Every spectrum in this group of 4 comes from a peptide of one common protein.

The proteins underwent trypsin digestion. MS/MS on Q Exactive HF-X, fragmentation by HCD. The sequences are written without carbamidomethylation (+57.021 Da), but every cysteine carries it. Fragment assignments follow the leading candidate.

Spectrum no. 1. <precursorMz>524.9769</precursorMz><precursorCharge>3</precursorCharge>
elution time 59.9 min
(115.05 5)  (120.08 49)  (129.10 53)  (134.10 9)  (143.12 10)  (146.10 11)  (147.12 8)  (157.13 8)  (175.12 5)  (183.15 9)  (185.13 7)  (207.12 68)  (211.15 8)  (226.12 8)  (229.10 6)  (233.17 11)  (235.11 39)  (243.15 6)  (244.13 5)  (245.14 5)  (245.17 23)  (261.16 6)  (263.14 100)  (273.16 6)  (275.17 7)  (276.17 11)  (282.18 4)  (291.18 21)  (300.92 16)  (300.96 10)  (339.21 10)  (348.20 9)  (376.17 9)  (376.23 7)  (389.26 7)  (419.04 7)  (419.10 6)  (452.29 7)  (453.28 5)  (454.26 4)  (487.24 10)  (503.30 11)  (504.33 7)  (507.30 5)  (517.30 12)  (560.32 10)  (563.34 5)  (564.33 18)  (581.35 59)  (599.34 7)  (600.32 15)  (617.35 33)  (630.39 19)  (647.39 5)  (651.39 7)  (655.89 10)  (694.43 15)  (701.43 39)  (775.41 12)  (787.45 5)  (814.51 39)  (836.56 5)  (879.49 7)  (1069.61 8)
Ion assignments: 263.14 (y2), 581.35 (b6), 120.08 (immonium F), 291.18 (b6²⁺), 564.33 (b6-NH3), 694.43 (b7), 503.30 (internal NFKL), 655.89 (b13²⁺), 339.21 (b7-NH3²⁺), 376.17 (internal GGNF), 226.12 (b2-NH3), 879.49 (y8), 504.33 (y4), 599.34 (b12²⁺), 651.39 (y5), 389.26 (internal FKL), 376.23 (y3), 452.29 (internal PLAGL), 243.15 (b2), 229.10 (internal GGN), 563.34 (b6-H2O), 453.28 (b4), 647.39 (b13-NH3²⁺), 507.30 (b5-NH3), 282.18 (internal PLA)
Candidates, best first:
1) KNPLAGLGGNFKLPF, very strong, 99%

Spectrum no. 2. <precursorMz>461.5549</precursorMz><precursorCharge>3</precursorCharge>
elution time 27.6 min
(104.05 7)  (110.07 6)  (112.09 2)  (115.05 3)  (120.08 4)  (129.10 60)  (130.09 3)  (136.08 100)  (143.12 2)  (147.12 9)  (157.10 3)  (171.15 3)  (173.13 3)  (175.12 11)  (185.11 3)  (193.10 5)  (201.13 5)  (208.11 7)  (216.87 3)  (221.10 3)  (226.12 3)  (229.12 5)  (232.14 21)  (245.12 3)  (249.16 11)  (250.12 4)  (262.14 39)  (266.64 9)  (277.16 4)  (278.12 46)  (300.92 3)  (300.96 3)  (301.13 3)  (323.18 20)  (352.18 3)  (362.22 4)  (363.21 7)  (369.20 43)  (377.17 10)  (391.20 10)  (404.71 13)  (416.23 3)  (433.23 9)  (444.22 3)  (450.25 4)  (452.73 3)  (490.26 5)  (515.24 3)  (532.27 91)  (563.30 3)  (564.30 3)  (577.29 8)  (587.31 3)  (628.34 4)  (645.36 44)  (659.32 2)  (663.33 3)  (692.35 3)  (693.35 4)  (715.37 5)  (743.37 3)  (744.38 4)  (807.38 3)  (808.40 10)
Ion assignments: 129.10 (y1-H2O), 262.14 (y2), 377.17 (y3), 147.12 (y1), 577.29 (y5), 104.05 (immonium M), 490.26 (y4), 130.09 (y1-NH3), 245.12 (y2-NH3), 416.23 (b4), 659.32 (b6)
Candidates, best first:
1) MKGVENM(ox)SIDDK, very strong, 99%
Looks chimeric with: GGYLYHGR (2+), giving 115.05 (b2), 175.12 (y1), 232.14 (y2), 278.12 (b3), 369.20 (y3), 391.20 (b4), 532.27 (y4), 645.36 (y5)

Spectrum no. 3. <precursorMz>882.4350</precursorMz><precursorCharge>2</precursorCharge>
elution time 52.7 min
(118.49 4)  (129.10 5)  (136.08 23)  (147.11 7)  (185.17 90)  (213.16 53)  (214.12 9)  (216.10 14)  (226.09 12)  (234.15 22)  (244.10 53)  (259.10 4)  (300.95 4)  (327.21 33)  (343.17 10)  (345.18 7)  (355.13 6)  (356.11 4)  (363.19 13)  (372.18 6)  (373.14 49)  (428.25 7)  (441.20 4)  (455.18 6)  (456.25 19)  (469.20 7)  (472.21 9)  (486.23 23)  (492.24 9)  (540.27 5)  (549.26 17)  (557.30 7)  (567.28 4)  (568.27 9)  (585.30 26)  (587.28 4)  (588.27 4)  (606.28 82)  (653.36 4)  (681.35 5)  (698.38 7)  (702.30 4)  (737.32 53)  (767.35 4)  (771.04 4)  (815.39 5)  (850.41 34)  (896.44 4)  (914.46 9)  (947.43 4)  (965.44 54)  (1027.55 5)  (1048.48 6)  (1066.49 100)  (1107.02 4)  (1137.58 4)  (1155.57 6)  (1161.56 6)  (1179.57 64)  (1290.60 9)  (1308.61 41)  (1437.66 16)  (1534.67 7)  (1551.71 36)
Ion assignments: 1066.49 (y10), 185.17 (a2), 606.28 (y6), 1179.57 (y11), 965.44 (y9), 244.10 (internal NE), 213.16 (b2), 737.32 (y7), 373.14 (internal NEE), 1308.61 (y12), 1551.71 (y14), 850.41 (y8), 327.21 (b3), 585.30 (b5), 486.23 (internal NEEL), 234.15 (y2), 456.25 (b4), 549.26 (y5), 1437.66 (y13), 216.10 (internal NE-CO), 363.19 (y3), 226.09 (internal NE-H2O), 343.17 (internal VNE), 472.21 (internal VNEE), 214.12 (internal VN), 492.24 (y4), 1290.60 (y12-H2O), 568.27 (b5-NH3), 914.46 (b8), 428.25 (a4), 345.18 (y3-H2O), 1534.67 (y14-NH3), 557.30 (a5), 698.38 (b6), 147.11 (y1), 355.13 (internal NEE-H2O), 1161.56 (y11-H2O), 372.18 (internal EEL), 1048.48 (y10-H2O), 1027.55 (b9), 129.10 (y1-H2O), 681.35 (b6-NH3), 767.35 (y14-H2O²⁺), 259.10 (internal EE), 567.28 (b5-H2O), 588.27 (y6-H2O), 947.43 (y9-H2O)
Candidates, best first:
1) IVNEELTDLMGGEESK, very strong, 99%

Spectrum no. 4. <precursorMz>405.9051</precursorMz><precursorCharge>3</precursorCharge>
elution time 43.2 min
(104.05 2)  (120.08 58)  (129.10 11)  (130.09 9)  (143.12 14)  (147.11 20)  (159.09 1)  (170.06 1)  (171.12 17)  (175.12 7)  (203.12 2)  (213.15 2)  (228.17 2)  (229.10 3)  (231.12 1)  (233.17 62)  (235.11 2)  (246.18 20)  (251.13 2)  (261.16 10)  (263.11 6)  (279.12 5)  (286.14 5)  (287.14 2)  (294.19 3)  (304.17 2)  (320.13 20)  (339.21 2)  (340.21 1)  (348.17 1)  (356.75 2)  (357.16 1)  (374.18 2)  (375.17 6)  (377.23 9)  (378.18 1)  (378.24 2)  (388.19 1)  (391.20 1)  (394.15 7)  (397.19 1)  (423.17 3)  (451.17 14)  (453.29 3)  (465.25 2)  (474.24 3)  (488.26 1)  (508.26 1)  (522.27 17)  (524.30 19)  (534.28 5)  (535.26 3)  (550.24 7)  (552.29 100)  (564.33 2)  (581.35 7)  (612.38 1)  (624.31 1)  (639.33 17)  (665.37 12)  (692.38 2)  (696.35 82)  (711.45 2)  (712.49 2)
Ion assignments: 120.08 (immonium F), 147.11 (y1), 522.27 (y5), 129.10 (y1-H2O), 130.09 (y1-NH3), 581.35 (b6), 453.29 (b4), 294.19 (y2), 692.38 (y7), 339.21 (b7-NH3²⁺), 465.25 (y4), 340.21 (b3), 391.20 (y3-NH3)
Candidates, best first:
1) KNPLAGLGGNFK, very strong, 99%
Looks chimeric with: LGDFMVK (2+), giving 171.12 (b2), 246.18 (y2), 286.14 (b3), 377.23 (y3), 524.30 (y4), 639.33 (y5), 696.35 (y6)

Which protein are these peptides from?
Signal recognition particle protein (ffh, A0A1D2K7G6, Brochothrix thermosphacta).

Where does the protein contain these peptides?
IVNEELTDLMGGEESK (78-93), MKGVENMSIDDK (360-371), KNPLAGLGGNFK (440-451), KNPLAGLGGNFKLPF (440-454).

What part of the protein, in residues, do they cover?
43/454 residues (9%).